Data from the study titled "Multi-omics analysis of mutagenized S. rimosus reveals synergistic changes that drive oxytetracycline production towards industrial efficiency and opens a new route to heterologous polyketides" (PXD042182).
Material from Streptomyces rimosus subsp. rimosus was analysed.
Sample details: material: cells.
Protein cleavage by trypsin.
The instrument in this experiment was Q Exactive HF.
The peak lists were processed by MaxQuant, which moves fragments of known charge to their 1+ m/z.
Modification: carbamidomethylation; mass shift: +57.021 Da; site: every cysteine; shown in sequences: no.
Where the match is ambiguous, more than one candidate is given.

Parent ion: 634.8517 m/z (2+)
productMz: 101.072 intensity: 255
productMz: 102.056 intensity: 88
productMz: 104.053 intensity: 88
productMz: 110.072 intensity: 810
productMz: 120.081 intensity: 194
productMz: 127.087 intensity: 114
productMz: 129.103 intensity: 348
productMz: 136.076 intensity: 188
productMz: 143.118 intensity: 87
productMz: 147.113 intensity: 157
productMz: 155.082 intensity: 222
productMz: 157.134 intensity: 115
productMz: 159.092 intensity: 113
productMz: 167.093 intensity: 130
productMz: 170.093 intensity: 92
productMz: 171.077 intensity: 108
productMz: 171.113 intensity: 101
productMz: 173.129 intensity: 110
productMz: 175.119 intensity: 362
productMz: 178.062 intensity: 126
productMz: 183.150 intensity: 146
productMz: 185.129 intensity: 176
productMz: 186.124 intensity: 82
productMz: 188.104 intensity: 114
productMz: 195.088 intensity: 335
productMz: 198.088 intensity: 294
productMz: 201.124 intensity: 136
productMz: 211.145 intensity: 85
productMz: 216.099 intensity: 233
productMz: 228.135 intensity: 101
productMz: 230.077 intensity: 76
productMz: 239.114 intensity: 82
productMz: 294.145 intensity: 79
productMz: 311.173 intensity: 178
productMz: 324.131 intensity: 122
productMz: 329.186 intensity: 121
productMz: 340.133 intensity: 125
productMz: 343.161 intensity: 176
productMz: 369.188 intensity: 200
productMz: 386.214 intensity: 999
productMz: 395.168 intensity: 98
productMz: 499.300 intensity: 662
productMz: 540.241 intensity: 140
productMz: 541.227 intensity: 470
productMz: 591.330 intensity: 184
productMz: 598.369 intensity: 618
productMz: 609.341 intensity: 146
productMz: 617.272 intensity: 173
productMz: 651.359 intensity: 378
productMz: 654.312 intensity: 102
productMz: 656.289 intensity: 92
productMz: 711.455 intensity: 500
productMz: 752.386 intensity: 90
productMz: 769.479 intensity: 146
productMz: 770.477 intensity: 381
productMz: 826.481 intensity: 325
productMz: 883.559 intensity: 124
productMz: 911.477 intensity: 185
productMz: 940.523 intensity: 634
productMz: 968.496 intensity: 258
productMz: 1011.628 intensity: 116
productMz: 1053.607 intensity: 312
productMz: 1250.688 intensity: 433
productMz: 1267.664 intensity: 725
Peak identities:
  101.072 a1
  127.087 int PG-CO
  155.082 int PG
  173.129 int SI-CO
  175.119 y1
  183.150 int LP-CO
  188.104 a2
  198.088 b2-H2O
  201.124 int SI
  211.145 int LP
  216.099 b2
  228.135 int IN
  230.077 int ND
  311.173 b3-H2O
  329.186 b3
  343.161 int IND
  369.188 y4-NH3
  386.214 y4
  499.300 y5
  540.241 b5-H2O
  541.227 b5-NH3
  598.369 y6
  654.312 b6-NH3
  711.455 y7
  826.481 y8
  940.523 y9
  1053.607 y10
Match: QSINDLVLPGGR 99%
Formula: C54H93N17O18; Backbone bonds with an ion: 8 of 11; Protein match: alanine transaminase (alaA1, A0ABY3Z0H4); Organism: Streptomyces rimosus; Precursor neutral mass: 1267.689 Da